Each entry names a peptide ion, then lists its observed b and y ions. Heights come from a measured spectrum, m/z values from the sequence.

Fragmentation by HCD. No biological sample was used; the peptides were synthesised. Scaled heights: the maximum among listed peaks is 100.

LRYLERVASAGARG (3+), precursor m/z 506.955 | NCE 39
259.64	4	y6++
270.19	23	b2
360.20	25	y4
416.25	38	b6++
422.74	34	y9++
431.24	33	y5
433.26	12	b3
487.26	48	y10++
501.30	17	b8++
518.27	64	y6
543.80	29	y11++
544.81	12	b9++
546.34	21	b4
580.33	6	b10++
589.31	69	y7
608.84	54	b11++
625.34	100	y12++
644.36	17	b12++
675.38	26	b5
688.37	36	y8

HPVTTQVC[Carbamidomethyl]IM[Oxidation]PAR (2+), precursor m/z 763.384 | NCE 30
175.12	2	y1
235.12	29	b2
334.19	2	b3
343.21	4	y3
435.24	1	b4
664.34	2	b6
694.85	10	y12++
763.36	100	y6
862.43	5	y7
990.49	4	y8
1091.53	7	y9
1192.58	13	y10
1291.65	11	y11
1388.70	5	y12

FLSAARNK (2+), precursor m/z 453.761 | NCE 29
147.11	12	y1
261.16	18	y2
261.16	18	b2
323.69	9	y6++
323.69	9	b6++
348.19	1	b3
380.23	11	y7++
488.29	7	y4
559.33	12	y5
646.36	100	y6
646.37	100	b6
759.45	10	y7

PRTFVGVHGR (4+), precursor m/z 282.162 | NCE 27
127.58	4	b2++
175.12	28	y1
178.11	4	b3++
185.10	100	y3++
232.14	71	y2
234.64	14	y4++
251.64	3	b4++
254.16	38	b2
263.15	49	y5++
301.18	1	b5++
312.68	22	y6++
343.53	10	y9+++
355.21	19	b3
369.20	98	y3
386.22	2	y7++
468.27	13	y4
502.28	32	b4
525.29	78	y5
601.35	2	b5
624.36	14	y6
658.37	22	b6
771.43	2	y7

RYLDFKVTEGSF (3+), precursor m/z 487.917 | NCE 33
166.09	100	y1
253.12	14	y2
320.17	3	b2
433.26	9	b3
461.76	4	b7++
512.28	3	b8++
548.28	51	b4
576.81	2	b9++
605.32	4	b10++
695.35	32	b5
823.45	9	b6
922.51	3	b7

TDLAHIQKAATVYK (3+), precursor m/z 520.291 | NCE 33
147.11	59	y1
217.08	83	b2
310.18	58	y2
330.17	16	b3
390.73	8	y7++
409.24	7	y3
489.77	9	b9++
510.29	20	y4
511.31	18	y9++
525.29	8	b10++
538.26	14	b5
579.84	61	y10++
581.33	28	y5
615.35	74	y11++
651.35	15	b6
652.37	31	y6
671.90	100	y12++
729.41	61	y13++
779.40	13	b7
780.46	18	y7
908.52	19	y8
1021.60	13	y9

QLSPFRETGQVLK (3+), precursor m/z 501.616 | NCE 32
147.11	36	y1
242.15	5	b2
260.20	26	y2
329.18	2	b3
359.27	7	y3
465.77	8	y8++
487.32	1	y4
508.76	6	b9++
539.31	37	y9++
544.35	8	y5
572.79	1	b10++
573.30	3	b5
587.83	100	y10++
631.35	96	y11++
678.87	3	b12++
687.89	14	y12++
774.44	3	y7
1016.52	2	b9
1144.57	1	b10

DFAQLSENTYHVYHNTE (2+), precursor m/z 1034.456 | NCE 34
148.06	5	y1
249.11	3	y2
263.10	100	b2
334.14	62	b3
363.15	3	y3
462.20	26	b4
500.21	21	y4
575.28	11	b5
663.27	21	y5
747.32	3	y12++
762.34	11	y6
899.40	21	y7
1062.46	4	y8
1163.51	3	y9
1277.55	5	y10
1306.57	4	b11
1406.60	4	y11
1493.63	6	y12

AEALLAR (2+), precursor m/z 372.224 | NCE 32
175.12	27	y1
201.09	50	b2
236.67	2	y4++
246.16	18	y2
272.12	11	b3
359.24	34	y3
385.21	1	b4
472.32	30	y4
543.36	100	y5
672.40	10	y6

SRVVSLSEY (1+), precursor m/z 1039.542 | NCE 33
244.14	28	b2
311.12	7	y2
343.21	17	b3
398.16	14	y3
442.28	15	b4
511.24	5	y4
529.31	18	b5
598.27	8	y5
642.39	16	b6
697.34	7	y6
729.43	13	b7
858.47	100	b8

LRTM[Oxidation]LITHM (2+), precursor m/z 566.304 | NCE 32
150.06	11	y1
259.64	3	b4++
270.19	5	b2
287.12	100	y2
316.18	5	b5++
371.24	3	b3
388.16	40	y3
423.25	19	b7++
491.78	28	b8++
518.28	9	b4
614.33	5	y5
631.36	21	b5
744.44	47	b6
845.49	95	b7

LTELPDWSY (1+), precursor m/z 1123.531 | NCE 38
182.08	17	y1
215.14	100	b2
269.11	58	y2
344.18	99	b3
455.19	24	y3
457.27	7	b4
570.22	1	y4
667.27	21	y5
780.36	2	y6